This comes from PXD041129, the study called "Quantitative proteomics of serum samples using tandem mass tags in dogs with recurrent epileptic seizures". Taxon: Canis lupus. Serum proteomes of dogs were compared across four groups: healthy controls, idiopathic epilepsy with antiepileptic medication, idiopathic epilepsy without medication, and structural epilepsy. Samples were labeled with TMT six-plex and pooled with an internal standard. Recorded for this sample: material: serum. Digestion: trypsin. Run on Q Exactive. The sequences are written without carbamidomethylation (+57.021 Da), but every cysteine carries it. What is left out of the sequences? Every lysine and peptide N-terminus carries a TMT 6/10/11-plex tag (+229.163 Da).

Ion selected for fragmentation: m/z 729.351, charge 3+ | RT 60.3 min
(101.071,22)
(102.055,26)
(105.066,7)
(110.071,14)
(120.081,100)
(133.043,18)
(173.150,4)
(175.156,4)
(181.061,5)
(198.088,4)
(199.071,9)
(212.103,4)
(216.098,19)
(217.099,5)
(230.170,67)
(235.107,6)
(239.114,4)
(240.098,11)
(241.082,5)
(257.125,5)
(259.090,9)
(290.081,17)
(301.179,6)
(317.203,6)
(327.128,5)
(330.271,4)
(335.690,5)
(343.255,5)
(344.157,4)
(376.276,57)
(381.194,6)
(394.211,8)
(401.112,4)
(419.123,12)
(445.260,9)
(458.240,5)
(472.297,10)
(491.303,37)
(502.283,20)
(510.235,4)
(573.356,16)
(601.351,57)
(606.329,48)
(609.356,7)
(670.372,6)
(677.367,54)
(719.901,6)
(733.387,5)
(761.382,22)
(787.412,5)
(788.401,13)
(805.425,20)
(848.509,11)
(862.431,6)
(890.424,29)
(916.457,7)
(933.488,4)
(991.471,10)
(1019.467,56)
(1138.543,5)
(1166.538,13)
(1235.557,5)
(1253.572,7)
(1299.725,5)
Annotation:
ion	m/z
y1 +K	376.276
y2 +D	491.303
y3 +D	606.329
y4 +A	677.367
y5 +Q	805.425
y6 +Q	933.488
b1 +S	317.203
b2 +Q	445.260
b3 +G	502.283
b4 +V	601.351
b5 +C	761.382
b6 +E	890.424
b7 +E	1019.467
b8 +F	1166.538
b9 +S	1253.572
y5-H2O	787.412
y5-NH3	788.401
y5-H2O 2+	394.211
y6-NH3	916.457
y6-H2O 2+	458.240
b9-H2O	1235.557
a4	573.356
a5	733.387
a6	862.431
a7	991.471
a8	1138.543
int. SQ-H2O	198.088
int. SQ	216.098
int. FS-H2O	217.099
int. FS	235.107
int. EE-H2O	241.082
int. QQ	257.125
int. EE	259.090
int. CE	290.081
int. SQQ	344.157
int. CEE-H2O	401.112
int. CEE	419.123
imm(Q)	101.071
imm(E)	102.055
imm(F)	120.081
imm(C(cam))	133.043
cleaved tag	230.170
Best match: SQGVCEEFSQQADDK [99%]
Modified residues: only the fixed ones
Elemental formula: C85[13C]8H146N22[15N]2O34S
Monoisotopic mass: 2185.0363 Da
Share of listed intensity explained: 86%
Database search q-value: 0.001
Measured neutral mass: 2185.031 Da
Residues the ladder does not order: none